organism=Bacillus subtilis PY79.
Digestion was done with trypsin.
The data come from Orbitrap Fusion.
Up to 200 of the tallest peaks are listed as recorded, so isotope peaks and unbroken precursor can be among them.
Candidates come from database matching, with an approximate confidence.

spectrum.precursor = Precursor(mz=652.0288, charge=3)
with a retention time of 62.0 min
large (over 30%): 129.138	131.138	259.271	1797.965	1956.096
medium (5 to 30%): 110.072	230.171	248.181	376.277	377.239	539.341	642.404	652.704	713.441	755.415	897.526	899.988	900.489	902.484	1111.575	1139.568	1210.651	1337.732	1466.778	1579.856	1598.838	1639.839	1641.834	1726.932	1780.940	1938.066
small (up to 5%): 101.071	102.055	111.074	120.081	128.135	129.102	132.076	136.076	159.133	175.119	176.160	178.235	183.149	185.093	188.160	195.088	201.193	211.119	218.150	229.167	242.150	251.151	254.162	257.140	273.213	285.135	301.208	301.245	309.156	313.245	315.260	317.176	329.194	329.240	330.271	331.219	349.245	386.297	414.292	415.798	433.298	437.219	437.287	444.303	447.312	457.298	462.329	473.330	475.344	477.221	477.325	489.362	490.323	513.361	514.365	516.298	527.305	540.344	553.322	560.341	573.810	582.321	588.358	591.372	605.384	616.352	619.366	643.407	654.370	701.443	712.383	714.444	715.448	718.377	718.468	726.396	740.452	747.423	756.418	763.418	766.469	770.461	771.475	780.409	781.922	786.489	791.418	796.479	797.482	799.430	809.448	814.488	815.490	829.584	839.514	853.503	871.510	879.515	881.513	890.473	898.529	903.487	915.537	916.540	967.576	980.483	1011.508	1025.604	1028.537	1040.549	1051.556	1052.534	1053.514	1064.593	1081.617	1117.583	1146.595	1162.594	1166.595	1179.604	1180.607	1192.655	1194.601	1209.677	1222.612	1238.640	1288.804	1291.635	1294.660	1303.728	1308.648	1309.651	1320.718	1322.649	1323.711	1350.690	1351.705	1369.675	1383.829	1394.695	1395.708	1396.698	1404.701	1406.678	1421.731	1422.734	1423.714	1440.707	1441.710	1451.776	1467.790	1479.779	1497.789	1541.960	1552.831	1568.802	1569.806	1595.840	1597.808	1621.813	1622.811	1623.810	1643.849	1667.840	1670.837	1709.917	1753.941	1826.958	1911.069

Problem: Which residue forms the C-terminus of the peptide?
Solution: That is lysine (K).

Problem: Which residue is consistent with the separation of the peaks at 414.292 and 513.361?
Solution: Peak-to-peak difference 99.069; matches valine (V), residue mass 99.068.

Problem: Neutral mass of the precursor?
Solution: M = (m/z − 1.00728) × 3 = 1953.065 Da.

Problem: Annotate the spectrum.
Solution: 131.138 -> reporter | 129.138 -> reporter | 230.171 -> cleaved tag | 110.072 -> imm. H | 376.277 -> y_1 | 642.404 -> b_4 | 539.341 -> y_2 | 755.415 -> y_4 | 902.484 -> y_5 | 897.526 -> b_7-18 | 713.441 -> b_5 | 513.361 -> b_3 | 414.292 -> b_2 | 814.488 -> b_6 | 120.081 -> imm. F | 654.370 -> y_3 | 903.487 -> y_5 isotope | 301.208 -> b_1 | 756.418 -> y_4 isotope | 915.537 -> b_7 | 643.407 -> b_4 isotope | 898.529 -> b_7-18 isotope | 136.076 -> imm. Y | 1423.714 -> y_10-18 | 540.344 -> y_2 isotope | 714.444 -> b_5 isotope | 815.490 -> b_6 isotope | 916.540 -> b_7 isotope | 796.479 -> b_6-18 | 514.365 -> b_3 isotope | 386.297 -> a_2 | 111.074 -> imm. H isotope | 128.135 -> reporter | 786.489 -> a_6 | 102.055 -> imm. E | 273.213 -> a_1 | 1294.660 -> y_9-18 | 715.448 -> b_5 2nd isotope

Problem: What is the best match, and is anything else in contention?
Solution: (+229.16)-AIVEATTHFTDYK(+229.16), 99%

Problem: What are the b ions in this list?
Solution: b1, b2, b3, b4, b5, b6 and b7.

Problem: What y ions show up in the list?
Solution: y1, y2, y3, y4 and y5.

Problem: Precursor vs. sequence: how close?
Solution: Calculated m/z: 652.0277; error: +1.7 ppm.